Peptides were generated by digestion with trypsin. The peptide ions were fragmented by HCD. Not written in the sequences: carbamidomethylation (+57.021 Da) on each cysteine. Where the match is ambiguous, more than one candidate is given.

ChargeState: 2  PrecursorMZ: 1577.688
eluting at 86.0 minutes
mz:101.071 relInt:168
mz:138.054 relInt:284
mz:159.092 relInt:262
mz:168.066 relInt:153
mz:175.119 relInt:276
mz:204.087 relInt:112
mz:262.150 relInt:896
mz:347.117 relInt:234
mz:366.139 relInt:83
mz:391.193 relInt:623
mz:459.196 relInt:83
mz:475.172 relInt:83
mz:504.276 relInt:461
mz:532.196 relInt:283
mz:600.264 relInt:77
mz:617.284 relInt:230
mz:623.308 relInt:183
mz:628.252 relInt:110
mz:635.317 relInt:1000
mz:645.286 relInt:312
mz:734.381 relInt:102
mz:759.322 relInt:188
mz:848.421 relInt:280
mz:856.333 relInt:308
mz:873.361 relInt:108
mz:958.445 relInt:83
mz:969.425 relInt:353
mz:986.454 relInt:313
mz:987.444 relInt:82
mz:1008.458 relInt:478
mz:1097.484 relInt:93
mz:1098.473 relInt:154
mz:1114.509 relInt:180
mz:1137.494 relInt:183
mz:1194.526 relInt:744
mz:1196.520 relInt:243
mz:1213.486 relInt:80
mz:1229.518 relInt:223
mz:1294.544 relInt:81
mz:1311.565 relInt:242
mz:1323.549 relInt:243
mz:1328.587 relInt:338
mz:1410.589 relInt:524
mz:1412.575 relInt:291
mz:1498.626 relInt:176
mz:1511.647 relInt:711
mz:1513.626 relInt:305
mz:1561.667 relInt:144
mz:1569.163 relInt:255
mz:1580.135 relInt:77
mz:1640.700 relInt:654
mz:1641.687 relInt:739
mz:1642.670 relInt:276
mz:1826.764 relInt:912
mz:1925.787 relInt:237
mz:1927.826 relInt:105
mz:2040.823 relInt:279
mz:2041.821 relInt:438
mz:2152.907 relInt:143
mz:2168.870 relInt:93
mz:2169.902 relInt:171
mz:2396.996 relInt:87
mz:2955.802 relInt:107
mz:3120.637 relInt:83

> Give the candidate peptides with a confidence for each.
#1 WCQGINNLQDVWETSEGECNVMLESR [0.99]

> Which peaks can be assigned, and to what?
101.071: immonium Q; 159.092: immonium W; 175.119: y1+; 262.150: y2+; 347.117: b2+; 391.193: y3+; 475.172: b3+; 504.276: y4+; 532.196: b4+; 617.284: a5+; 628.252: b5-NH3+; 635.317: y5+; 645.286: b5+; 734.381: y6+; 759.322: b6+; 848.421: y7+; 856.333: b7-NH3+; 873.361: b7+; 969.425: b8-NH3+; 986.454: b8+; 1008.458: y8+; 1097.484: b9-NH3+; 1114.509: b9+; 1137.494: y9+; 1194.526: y10+; 1229.518: b10+; 1311.565: b11-NH3+; 1323.549: y11+; 1328.587: b11+; 1410.589: y12+; 1511.647: y13+; 1569.163: parent-NH3++; 1640.700: y14+; 1826.764: y15+; 2040.823: y17+; 2041.821: y17+ isotope

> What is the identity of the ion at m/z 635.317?
The peak at m/z 635.317 is y5+: the last 5 residues (MLESR), charge 1+.

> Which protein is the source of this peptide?
Pre-mRNA-processing-splicing factor 8 (PRPF8, Q6P2Q9), residues 955 to 980.